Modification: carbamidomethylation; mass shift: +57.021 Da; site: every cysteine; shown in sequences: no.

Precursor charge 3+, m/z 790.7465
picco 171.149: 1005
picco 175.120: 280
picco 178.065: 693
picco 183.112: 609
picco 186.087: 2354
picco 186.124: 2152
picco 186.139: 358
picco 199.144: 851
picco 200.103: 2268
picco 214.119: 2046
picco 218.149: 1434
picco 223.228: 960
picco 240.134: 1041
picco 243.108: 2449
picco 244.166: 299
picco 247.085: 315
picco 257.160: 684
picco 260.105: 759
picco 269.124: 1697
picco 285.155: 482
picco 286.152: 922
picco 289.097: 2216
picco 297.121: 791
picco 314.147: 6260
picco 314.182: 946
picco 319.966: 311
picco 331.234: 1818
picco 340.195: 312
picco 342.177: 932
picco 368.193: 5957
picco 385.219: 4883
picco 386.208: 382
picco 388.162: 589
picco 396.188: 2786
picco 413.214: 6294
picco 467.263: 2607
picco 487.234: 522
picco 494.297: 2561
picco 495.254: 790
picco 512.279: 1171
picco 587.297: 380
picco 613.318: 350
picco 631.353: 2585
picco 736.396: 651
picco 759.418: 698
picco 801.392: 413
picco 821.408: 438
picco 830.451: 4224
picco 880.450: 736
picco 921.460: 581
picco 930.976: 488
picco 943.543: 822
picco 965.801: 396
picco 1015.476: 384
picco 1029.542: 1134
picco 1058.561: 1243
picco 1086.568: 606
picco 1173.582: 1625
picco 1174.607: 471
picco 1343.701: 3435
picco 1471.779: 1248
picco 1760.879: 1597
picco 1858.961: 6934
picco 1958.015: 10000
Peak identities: 171.149: int VV-CO, 186.087: int AN, 186.124: int KG, 199.144: int VV, 200.103: b(3), 214.119: int NV, 218.149: y(2), 243.108: int GAN, 257.160: int QK, 260.105: int VC, 285.155: int ANV, 286.152: a(4), 289.097: int CQ, 297.121: b(4)-NH3, 314.147: b(4), 314.182: int QKG, 331.234: y(3), 342.177: int GANV, 385.219: a(5), 388.162: int VCQ, 396.188: b(5)-NH3, 413.214: b(5), 487.234: int VVCQ, 494.297: y(4), 495.254: b(6)-NH3, 512.279: b(6), 587.297: y(10)++, 631.353: y(5), 736.396: y(13)++, 759.418: y(6), 830.451: y(7), 880.450: y(15)++, 921.460: y(16)-NH3++, 943.543: y(8), 1058.561: y(9), 1173.582: y(10), 1343.701: y(12), 1471.779: y(13), 1858.961: y(16), 1958.015: y(17)
Leading candidate: AGANVVVCQKGIDDIAQHYLAK
Reliability: 99%
Not ruled out: none close
Modifications: only the fixed ones | Elemental formula: C103H168N30O32S | Calculated monoisotopic mass: 2369.2162 Da | Error: +0.6 ppm | Explained intensity: 79% | Bond coverage: 16 of 21 | Protein's organism: Nitrososphaera viennensis | Residues the ladder does not order: A1-A3, C8-Q9, G11-I12, A21-K22

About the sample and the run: Taxonomy: Nitrososphaera viennensis EN76. The sample: strain: EN76; material: cells; treatment: copper limitation (TETA chelator); time: 13 days; extract: TRIzol protein extract. Digest: trypsin. Source instrument: Q Exactive Plus. Fragment m/z values are singly charged equivalents where a charge could be assigned, and as recorded otherwise.